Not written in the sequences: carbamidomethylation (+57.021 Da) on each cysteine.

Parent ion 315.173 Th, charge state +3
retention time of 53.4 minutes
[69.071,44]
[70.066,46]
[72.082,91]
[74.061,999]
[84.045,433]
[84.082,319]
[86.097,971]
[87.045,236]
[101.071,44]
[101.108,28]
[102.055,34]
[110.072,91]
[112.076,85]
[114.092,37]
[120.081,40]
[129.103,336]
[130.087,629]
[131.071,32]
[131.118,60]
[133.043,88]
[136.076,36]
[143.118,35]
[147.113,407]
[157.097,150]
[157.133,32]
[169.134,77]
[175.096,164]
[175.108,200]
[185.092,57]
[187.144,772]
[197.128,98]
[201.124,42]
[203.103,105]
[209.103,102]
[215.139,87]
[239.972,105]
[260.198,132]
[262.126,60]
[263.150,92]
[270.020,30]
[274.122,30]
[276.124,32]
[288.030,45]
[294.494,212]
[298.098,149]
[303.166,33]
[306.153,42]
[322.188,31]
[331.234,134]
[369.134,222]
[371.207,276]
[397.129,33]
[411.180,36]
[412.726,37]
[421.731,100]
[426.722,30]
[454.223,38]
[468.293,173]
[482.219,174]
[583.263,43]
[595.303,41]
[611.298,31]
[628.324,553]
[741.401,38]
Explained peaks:
74.061	y1++
84.082	immonium K-NH3
86.097	immonium L/I
101.108	immonium K
110.072	immonium H
129.103	y1-H2O
130.087	y1-NH3
133.043	immonium C(cam)
147.113	y1
175.108	a2
185.092	b2-H2O
187.144	int TI-CO
197.128	int TI-H2O
203.103	b2
209.103	int HA
215.139	int TI
260.198	y2
274.122	int IC
298.098	int CH
306.153	y5-NH3++
322.188	int HAL
331.234	y3
369.134	int CHA
371.207	y6++
411.180	int ICH
412.726	y7-H2O++
421.731	y7++
468.293	y4
482.219	int ICHA
611.298	y5-NH3
628.324	y5
741.401	y6
Best hit: TTICHALK [0.99]
PTMs: only the fixed ones
Chemical formula: C40H70N12O12S
Theoretical neutral mass: 942.4957 Da
Bond coverage: 7 of 7
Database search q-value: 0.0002
Protein match: Ribosomal RNA-processing protein 12 (RRP12, Q12754)
Location: 602-609
Organism: Saccharomyces cerevisiae
Precursor neutral mass: 942.497 Da
Order taken from the database: none

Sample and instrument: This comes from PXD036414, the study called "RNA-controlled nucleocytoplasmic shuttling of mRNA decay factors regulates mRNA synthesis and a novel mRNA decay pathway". This one is from Saccharomyces cerevisiae. Sample details: treatment: anti-FLAG pull-down (bait Xrn1-FLAG); extract: SDS-PAGE in-gel tryptic digest. enzyme=trypsin. How were the spectra acquired? On Q Exactive, using HCD.